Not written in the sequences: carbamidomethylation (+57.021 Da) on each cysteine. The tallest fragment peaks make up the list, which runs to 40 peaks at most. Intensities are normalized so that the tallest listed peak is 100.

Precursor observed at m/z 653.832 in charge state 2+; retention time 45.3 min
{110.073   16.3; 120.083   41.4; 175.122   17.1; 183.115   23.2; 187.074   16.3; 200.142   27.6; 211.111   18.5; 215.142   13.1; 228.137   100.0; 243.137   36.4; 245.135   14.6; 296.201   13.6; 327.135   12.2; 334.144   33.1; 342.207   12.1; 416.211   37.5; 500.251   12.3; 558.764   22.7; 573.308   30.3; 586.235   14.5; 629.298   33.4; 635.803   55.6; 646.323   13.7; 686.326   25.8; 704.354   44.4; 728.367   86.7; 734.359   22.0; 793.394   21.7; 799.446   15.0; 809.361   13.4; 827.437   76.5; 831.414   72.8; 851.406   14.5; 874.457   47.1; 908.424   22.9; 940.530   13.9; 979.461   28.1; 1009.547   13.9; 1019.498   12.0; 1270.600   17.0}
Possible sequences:
1) GEFVGIMGPSGAGK: 90%
Molecular formula: C57H91N15O18S
Intensity explained: 20%
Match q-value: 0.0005
Order taken from the database: G1-E2, G5-I6, G8-K14
Fragment ions: imm. F (120.083), b2 (187.074), b3 (334.144), y7 (573.308), y8 (704.354), b7 (734.359), y10 (874.457)

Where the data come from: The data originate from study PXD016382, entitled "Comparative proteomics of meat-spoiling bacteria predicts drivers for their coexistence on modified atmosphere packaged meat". Conditions of this sample: material: bacterial cells; medium: meat simulation medium; time: exponential growth phase. Proteins were digested with trypsin. Fragment spectra were generated by HCD and measured on Q Exactive HF-X.